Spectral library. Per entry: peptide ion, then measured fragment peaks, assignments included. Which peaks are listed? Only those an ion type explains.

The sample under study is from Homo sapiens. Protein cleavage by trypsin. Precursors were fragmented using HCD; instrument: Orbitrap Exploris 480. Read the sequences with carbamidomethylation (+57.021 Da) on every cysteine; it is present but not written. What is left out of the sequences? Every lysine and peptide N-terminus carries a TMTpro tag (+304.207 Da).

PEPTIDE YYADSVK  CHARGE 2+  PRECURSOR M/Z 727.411
picco 136.076 int. 20 = Imm-Y
picco 305.214 int. 71 = intact tag
picco 440.282 int. 38 = a1
picco 451.319 int. 100 = y1
picco 468.277 int. 69 = b1
picco 550.387 int. 16 = y2
picco 603.345 int. 17 = a2
picco 631.339 int. 48 = b2
picco 637.419 int. 70 = y3
picco 702.377 int. 25 = b3
picco 752.447 int. 26 = y4
picco 817.403 int. 88 = b4
picco 823.484 int. 32 = y5
picco 904.433 int. 54 = b5
picco 975.505 int. 13 = a6
picco 985.496 int. 17 = b6-H2O
picco 986.549 int. 38 = y6
picco 1003.506 int. 35 = b6
Chance of being right: 99%

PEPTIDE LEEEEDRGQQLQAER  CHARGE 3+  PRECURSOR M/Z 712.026
picco 112.087 int. 9 = Imm-R-NH3
picco 158.092 int. 16 = y1-NH3
picco 175.118 int. 100 = y1
picco 375.197 int. 16 = y3
picco 418.297 int. 20 = b1
picco 503.255 int. 18 = y4
picco 534.779 int. 9 = y9-NH3++
picco 543.292 int. 69 = y9++
picco 547.339 int. 20 = b2
picco 600.805 int. 40 = y10++
picco 616.339 int. 19 = y5
picco 665.327 int. 19 = y11++
picco 676.381 int. 25 = b3
picco 695.840 int. 11 = b9++
picco 706.353 int. 10 = p-NH3+++
picco 729.847 int. 25 = y12++
picco 744.397 int. 19 = y6
picco 759.869 int. 31 = b10++
picco 794.368 int. 27 = y13++
picco 805.423 int. 23 = b4
picco 816.411 int. 16 = b11++
picco 858.889 int. 11 = y14++
picco 880.439 int. 19 = b12++
picco 912.454 int. 8 = y8-NH3
picco 915.954 int. 10 = b13++
picco 929.476 int. 51 = y8
picco 934.466 int. 15 = b5
picco 1049.491 int. 18 = b6
picco 1085.578 int. 10 = y9
Chance of being right: 99%

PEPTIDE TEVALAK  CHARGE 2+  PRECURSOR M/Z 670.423
picco 305.214 int. 67 = intact tag
picco 406.262 int. 30 = b1
picco 451.319 int. 100 = y1
picco 522.356 int. 66 = y2
picco 535.303 int. 58 = b2
picco 606.376 int. 14 = a3
picco 634.372 int. 64 = b3
picco 635.440 int. 52 = y3
picco 661.420 int. 15 = p-H2O++
picco 705.409 int. 92 = b4
picco 706.477 int. 54 = y4
picco 805.544 int. 23 = y5
picco 818.493 int. 82 = b5
picco 889.530 int. 50 = b6
picco 934.593 int. 17 = y6
Chance of being right: 99%